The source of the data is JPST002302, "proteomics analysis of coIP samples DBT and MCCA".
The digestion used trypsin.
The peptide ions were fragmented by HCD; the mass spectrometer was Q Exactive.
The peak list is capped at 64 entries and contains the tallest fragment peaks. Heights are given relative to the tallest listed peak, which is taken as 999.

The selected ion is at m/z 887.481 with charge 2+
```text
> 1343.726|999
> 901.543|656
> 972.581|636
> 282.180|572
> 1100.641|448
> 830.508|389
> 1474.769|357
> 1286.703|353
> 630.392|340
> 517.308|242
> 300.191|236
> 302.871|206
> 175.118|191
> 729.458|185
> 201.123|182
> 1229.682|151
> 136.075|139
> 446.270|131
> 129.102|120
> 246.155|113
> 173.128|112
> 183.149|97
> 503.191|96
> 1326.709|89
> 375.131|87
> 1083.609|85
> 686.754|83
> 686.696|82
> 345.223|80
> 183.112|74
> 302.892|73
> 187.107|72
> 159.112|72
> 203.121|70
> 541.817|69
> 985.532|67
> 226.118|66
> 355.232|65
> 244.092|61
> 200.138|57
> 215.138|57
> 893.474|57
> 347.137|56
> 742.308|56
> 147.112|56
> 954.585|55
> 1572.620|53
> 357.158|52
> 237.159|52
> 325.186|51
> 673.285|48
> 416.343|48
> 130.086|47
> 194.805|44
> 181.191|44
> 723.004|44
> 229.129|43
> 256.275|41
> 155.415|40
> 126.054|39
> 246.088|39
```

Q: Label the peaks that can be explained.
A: y1 +R = 175.118, y2 +A = 246.155, y3 +V = 345.223, y4 +T = 446.270, y5 +A = 517.308, y6 +L = 630.392, y7 +V = 729.458, y8 +T = 830.508, y9 +A = 901.543, y10 +A = 972.581, y11 +Q = 1100.641, y12 +E = 1229.682, y13 +G = 1286.703, y14 +G = 1343.726, y15 +M = 1474.769, b2 +IS = 201.123, b3 +V = 300.191, y2-NH3 = 229.129, y11-NH3 = 1083.609, y11-H2O 2+ = 541.817, y14-NH3 = 1326.709, b2-H2O = 183.112, b3-H2O = 282.180, a2 = 173.128, internal-SV-CO = 159.112, internal-SV = 187.107, internal-GGE = 244.092, internal-MGG = 246.088, internal-MGGE = 375.131

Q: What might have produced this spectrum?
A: ISVMGGEQAATVLATVAR
Estimated confidence: firm, 99%

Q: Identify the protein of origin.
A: Methylcrotonoyl-CoA carboxylase beta chain, mitochondrial (Mccc2, Q3ULD5), residues 470 to 487.